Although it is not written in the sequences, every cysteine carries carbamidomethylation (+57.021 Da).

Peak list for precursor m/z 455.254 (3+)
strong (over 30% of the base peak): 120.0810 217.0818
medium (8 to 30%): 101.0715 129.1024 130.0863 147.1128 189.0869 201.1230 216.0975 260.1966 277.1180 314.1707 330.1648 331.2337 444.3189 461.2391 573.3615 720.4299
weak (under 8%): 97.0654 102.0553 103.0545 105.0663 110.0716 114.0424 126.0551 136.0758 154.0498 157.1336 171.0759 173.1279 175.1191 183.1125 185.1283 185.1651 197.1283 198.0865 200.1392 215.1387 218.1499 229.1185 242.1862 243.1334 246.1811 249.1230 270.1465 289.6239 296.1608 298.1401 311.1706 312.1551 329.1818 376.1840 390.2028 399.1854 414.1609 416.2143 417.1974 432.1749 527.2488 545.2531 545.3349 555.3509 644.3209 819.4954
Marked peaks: y1 +K = 147.1128; y2 +L = 260.1966; y3 +A = 331.2337; y4 +I = 444.3189; y5 +E = 573.3615; y6 +F = 720.4299; y7 +V = 819.4954; b2 +SE = 217.0818; b3 +I = 330.1648; b4 +S = 417.1974; b5 +Q = 545.2531; b6 +V = 644.3209; y1-H2O = 129.1024; y1-NH3 = 130.0863; y2-H2O = 242.1862; y5-H2O = 555.3509; b3-H2O = 312.1551; b4-H2O = 399.1854; b5-H2O = 527.2488; a2 = 189.0869; internal IA-CO = 157.1336; internal IS-CO = 173.1279; internal IS-H2O = 183.1125; internal IA = 185.1283; internal SQ-H2O = 198.0865; internal IS = 201.1230; internal EI-CO = 215.1387; internal SQ = 216.0975; internal EI = 243.1334; internal FE-CO = 249.1230; internal FE = 277.1180; internal EIA-H2O = 296.1608; internal ISQ-H2O = 311.1706; internal EIA = 314.1707; internal ISQ = 329.1818; internal VFE = 376.1840; internal FEI = 390.2028; internal FEIA = 461.2391; imm. Q = 101.0715; imm. E = 102.0553; imm. F = 120.0810
Plausible peptides:
- SEISQVFEIALK, 99%
Mods: none
Calculated mass: 1362.7395 Da
Bonds covered: 10 of 11
Protein: Double-stranded RNA-binding protein Staufen homolog 1 (STAU1, O95793)
Position in protein: 184-195
Precursor neutral mass: 1362.740 Da

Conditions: This one is from Homo sapiens. Recorded for this sample: material: cell line; strain: JHOS4. Digestion of the proteins employed trypsin. Fragmented using HCD.